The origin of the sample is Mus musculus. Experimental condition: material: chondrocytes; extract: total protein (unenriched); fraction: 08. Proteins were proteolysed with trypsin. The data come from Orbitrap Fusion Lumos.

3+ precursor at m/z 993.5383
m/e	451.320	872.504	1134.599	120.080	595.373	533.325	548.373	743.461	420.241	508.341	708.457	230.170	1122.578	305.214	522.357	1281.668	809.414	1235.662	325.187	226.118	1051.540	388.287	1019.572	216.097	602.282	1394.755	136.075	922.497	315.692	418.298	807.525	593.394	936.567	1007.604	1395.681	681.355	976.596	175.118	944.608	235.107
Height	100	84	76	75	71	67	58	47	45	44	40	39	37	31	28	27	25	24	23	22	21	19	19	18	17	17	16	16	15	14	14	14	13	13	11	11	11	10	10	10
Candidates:
1. [TMTpro]-DLPLEFDFLFSQSQAEVISGK[TMTpro]	secure, 99%
PTMs: a TMTpro tag on the N-terminus and a TMTpro tag on K21 | Formula: C125[13C]14H214N26[15N]4O41 | Precursor error: -0.1 ppm | Bonds covered: 15 of 20 | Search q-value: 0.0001 | From protein: Ectonucleoside triphosphate diphosphohydrolase 7 (Entpd7, Q3TCT4) | Species: Mus musculus | Observed mass: 2977.593 Da
Fragment assignments: [(120.080, "imm. F"), (216.097, "internal-SQ"), (235.107, "internal-FS"), (305.214, "cleaved tag"), (420.241, "b1"), (451.320, "y1"), (508.341, "y2"), (533.325, "b2"), (595.373, "y3"), (602.282, "internal-PLEFD"), (708.457, "y4"), (743.461, "b4"), (807.525, "y5"), (872.504, "b5"), (936.567, "y6"), (1007.604, "y7"), (1019.572, "b6"), (1134.599, "b7"), (1281.668, "b8"), (1394.755, "b9")]